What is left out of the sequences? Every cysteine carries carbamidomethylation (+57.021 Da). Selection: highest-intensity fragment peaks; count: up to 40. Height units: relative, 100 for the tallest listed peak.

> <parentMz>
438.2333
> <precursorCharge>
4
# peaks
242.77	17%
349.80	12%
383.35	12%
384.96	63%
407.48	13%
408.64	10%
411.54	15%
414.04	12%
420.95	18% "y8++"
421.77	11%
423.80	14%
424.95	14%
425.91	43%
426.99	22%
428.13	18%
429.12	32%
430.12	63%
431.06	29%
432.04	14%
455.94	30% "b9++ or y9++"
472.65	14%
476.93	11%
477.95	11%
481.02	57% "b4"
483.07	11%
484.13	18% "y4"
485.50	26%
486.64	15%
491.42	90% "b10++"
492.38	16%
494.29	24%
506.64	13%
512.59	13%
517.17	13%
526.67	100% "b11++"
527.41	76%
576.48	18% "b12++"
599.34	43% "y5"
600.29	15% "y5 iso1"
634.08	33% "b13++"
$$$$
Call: RRPAEAASAAAVDTHAR
Confidence: fairly high
Mods: none
Elemental formula: C71H120N28O24
Monoisotopic mass: 1748.9030 Da
Precursor error: +0.6 ppm
Explained intensity: 39%
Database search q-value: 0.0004
From protein: Conserved oligomeric Golgi complex subunit 2 (CHLRE_12g539050v5, A0A2K3D5D6)
Location: 1002-1018
Order taken from the database: R1-A4, E5-A9, T14-R17

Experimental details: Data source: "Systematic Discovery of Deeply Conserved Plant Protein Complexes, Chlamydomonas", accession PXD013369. organism=Chlamydomonas reinhardtii. Sample details: run type: fraction series; strain: UTEX 2337 (cell wall-less); material: whole cells; extract: nuclear extract (CelLytic PN kit); method: size exclusion fractionation (BioSep-SEC-s4000), Orbitrap Fusion; fraction: 34. The digesting enzyme was trypsin. Fragment tolerance: 0.5 m/z.